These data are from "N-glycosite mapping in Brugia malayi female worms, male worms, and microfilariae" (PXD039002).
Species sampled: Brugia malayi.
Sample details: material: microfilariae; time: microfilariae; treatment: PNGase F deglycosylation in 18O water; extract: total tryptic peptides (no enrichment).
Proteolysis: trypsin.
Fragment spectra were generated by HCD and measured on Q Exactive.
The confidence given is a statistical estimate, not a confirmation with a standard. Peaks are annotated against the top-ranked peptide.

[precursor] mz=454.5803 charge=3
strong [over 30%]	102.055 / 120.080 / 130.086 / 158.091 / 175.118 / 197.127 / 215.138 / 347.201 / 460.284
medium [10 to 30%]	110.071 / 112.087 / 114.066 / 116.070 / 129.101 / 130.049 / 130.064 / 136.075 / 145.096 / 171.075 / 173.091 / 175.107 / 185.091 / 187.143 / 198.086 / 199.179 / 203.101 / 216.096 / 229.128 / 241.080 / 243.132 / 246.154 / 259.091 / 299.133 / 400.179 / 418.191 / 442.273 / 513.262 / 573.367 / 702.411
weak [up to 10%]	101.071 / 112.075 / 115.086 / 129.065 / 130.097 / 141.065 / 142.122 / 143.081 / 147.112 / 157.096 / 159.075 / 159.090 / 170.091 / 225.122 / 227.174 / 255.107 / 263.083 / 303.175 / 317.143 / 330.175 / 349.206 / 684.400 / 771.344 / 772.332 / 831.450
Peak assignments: 102.055: Imm-E | 112.087: Imm-R-NH3 | 145.096: int(TA-CO) | 158.091: y(1)-NH3 | 173.091: int(TA) | 175.107: a(2) | 175.118: y(1) | 185.091: b(2)-H2O | 187.143: int(TL-CO) | 197.127: int(TL-H2O) | 198.086: int(TN-H2O) | 199.179: int(LL-CO) | 203.101: b(2) | 215.138: int(TL) | 216.096: int(TN) | 225.122: int(LE-H2O) | 227.174: int(LL) | 229.128: y(2)-NH3 | 241.080: int(EE-H2O) | 243.132: int(LE) | 246.154: y(2) | 259.091: int(EE) | 299.133: b(3)-H2O | 317.143: b(3) | 330.175: y(3)-NH3 | 347.201: y(3) | 400.179: b(4)-H2O | 418.191: b(4) | 442.273: y(4)-H2O | 460.284: y(4) | 513.262: b(5)-H2O | 573.367: y(5) | 684.400: y(6)-H2O | 702.411: y(6) | 771.344: b(7)-H2O | 772.332: b(7)-NH3 | 831.450: y(7)
Candidate: TTNTLEELLTAR (prob. 0.99)
Chemical formula: C57H100N16O22; Theoretical neutral mass: 1360.7198 Da; Precursor error: -0.5 ppm; Backbone bonds with an ion: 10 of 11; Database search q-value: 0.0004; Order taken from the database: none